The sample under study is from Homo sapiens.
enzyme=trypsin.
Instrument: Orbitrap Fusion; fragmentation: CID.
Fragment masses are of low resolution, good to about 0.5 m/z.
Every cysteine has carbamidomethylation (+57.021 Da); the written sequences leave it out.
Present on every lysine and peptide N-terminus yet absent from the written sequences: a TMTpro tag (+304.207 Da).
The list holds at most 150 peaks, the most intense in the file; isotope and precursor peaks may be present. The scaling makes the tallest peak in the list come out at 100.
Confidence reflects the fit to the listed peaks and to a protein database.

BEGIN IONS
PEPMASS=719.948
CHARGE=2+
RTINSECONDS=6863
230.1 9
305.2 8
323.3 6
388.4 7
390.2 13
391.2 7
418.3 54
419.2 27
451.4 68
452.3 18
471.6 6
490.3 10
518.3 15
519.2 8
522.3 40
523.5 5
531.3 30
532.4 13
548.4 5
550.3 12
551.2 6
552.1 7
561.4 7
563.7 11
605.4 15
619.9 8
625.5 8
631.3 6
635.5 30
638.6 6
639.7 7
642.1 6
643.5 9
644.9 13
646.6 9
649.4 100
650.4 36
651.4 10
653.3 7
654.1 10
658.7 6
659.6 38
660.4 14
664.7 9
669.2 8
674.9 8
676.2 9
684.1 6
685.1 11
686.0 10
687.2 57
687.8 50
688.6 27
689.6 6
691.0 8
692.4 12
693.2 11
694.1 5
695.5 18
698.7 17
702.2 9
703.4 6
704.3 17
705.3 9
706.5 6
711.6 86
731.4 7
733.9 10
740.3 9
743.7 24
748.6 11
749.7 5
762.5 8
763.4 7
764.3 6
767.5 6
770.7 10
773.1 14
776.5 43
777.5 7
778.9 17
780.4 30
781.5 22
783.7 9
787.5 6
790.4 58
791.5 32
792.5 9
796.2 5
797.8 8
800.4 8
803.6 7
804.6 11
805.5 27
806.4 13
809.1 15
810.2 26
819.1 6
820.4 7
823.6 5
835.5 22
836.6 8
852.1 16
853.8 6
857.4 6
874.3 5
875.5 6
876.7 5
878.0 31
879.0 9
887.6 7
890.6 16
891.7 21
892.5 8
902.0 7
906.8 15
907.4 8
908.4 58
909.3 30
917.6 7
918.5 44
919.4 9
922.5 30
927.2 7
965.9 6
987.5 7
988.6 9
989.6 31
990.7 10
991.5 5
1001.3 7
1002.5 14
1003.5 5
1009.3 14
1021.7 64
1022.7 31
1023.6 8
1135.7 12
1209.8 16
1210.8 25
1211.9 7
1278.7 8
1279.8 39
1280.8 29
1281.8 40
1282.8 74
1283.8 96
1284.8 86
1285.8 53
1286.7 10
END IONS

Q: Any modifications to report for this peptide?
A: None.

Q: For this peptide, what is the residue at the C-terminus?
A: Lysine, written K.

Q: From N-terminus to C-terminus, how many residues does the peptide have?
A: Number of residues: 7.

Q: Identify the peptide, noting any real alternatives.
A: IIQMPTK, 0.95

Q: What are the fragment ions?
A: 451.4 -> y1+, 649.4 -> y3+, 780.4 -> y4+, 908.4 -> y5+, 1021.7 -> y6+, 418.3 -> b1+, 531.3 -> b2+, 659.6 -> b3+, 790.4 -> b4+, 887.6 -> b5+, 988.6 -> b6+, 390.2 -> a1+, 452.3 -> y1+ isotope, 532.4 -> b2+ isotope, 650.4 -> y3+ isotope, 660.4 -> b3+ isotope, 791.5 -> b4+ isotope, 909.3 -> y5+ isotope, 1022.7 -> y6+ isotope

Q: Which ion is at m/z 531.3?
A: Ion b2+ is the peak at m/z 531.3: the first 2 residues (II), charge 1+.

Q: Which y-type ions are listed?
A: y1, y3, y4, y5 and y6.

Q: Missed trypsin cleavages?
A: There are none.

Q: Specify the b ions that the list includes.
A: b1, b2, b3, b4, b5 and b6.